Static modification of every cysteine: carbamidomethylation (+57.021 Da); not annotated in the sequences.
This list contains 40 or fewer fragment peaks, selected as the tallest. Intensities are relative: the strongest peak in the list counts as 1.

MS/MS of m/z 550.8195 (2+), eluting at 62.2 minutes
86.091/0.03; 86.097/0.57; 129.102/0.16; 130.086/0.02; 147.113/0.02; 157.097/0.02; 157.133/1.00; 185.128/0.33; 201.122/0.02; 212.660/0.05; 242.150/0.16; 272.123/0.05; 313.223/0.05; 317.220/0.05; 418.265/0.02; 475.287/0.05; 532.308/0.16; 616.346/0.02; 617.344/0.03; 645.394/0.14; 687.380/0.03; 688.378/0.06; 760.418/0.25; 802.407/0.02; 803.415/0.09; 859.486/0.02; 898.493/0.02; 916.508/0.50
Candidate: AIGVDIGGTGIK (secure)
Matched intensity: 90%
Bond coverage: 9 of 11
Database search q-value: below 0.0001
Observed mass: 1099.624 Da
Order not fixed by the main ion series: A1-I2, G10-I11
Assignments: 157.133 is a2; 86.097 is imm. L/I; 916.508 is y10; 185.128 is b2; 760.418 is y8; 532.308 is y6; 242.150 is b3; 129.102 is y1-H2O; 645.394 is y7; 317.220 is y3; 475.287 is y5; 272.123 is int(GVD); 859.486 is y9; 147.113 is y1; 130.086 is y1-NH3; 898.493 is y10-H2O; 157.097 is int(GV); 418.265 is y4

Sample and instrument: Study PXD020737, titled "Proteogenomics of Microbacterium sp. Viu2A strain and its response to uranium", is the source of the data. Sample source (organism): Microbacterium sp. Experimental condition: strain: Viu2A. Cleavage enzyme: trypsin. Instrument | Q Exactive HF.